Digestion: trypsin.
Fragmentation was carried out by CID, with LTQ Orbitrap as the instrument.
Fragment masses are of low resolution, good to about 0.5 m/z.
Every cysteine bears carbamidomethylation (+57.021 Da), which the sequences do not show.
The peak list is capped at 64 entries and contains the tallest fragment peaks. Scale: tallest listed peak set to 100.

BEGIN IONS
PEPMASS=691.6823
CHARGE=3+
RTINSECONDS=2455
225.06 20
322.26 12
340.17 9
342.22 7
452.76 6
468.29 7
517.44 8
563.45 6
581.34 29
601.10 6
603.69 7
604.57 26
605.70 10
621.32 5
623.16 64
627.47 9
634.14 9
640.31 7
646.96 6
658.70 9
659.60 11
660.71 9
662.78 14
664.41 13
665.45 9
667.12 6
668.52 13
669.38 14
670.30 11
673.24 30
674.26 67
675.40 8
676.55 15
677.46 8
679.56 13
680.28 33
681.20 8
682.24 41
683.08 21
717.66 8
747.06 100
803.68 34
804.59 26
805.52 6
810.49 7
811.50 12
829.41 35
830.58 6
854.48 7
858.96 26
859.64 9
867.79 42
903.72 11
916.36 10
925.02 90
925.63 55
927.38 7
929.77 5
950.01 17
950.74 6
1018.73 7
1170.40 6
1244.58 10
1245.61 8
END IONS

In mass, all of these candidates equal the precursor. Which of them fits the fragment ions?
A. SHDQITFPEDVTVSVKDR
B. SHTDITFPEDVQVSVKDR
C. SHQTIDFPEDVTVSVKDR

Answer: A

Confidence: 99%
Explained peaks:
225.06: b2
322.26: b3-H2O
340.17: b3
468.29: b4
517.44: y4
581.34: b5
604.57: y5
605.70: y5 iso1
623.16: y11^2
662.78: y17^3
664.41: b6-H2O
682.24: b6
683.08: b6 iso1
747.06: y13^2
803.68: y14^2
811.50: b7-H2O
829.41: b7
830.58: b7 iso1
867.79: y15^2
903.72: y8
925.02: y16^2
950.01: b17^2
1018.73: y9
1170.40: b10
1244.58: y11
1245.61: y11 iso1